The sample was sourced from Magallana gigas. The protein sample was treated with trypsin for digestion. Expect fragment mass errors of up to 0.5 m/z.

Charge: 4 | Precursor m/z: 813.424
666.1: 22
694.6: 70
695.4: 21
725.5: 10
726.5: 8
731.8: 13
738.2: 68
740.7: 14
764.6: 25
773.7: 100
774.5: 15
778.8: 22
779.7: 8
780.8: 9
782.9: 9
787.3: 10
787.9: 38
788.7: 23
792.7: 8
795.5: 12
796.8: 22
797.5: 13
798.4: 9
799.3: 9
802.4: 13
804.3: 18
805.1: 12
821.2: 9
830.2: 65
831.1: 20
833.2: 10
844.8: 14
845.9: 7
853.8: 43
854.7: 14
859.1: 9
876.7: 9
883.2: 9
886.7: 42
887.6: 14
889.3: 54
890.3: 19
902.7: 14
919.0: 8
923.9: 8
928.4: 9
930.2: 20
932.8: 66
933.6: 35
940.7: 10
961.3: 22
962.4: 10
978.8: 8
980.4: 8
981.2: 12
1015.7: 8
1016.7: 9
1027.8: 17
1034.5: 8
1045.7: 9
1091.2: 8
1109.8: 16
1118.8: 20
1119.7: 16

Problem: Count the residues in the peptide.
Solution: Length: 30 residues.

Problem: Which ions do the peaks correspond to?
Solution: 725.5: y7, 773.7: y15^2, 830.2: y16^2, 886.7: y17^2, 930.2: y18^2, 980.4: y19^2, 1118.8: y21^2, 1015.7: b9, 853.8: b15^2, 889.3: b16^2, 932.8: b17^2, 961.3: b18^2, 1034.5: b19^2

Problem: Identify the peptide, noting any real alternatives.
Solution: SVKDLVM(ox)LLFETSLLASGFSLEEPGTHASR
Estimated probability: 99%
Not ruled out: none found

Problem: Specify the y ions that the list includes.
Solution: y7, y15, y16, y17, y18, y19 and y21.

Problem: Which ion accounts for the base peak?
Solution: That peak, m/z 773.7, is y15^2: the last 15 residues (ASGFSLEEPGTHASR), charge 2+.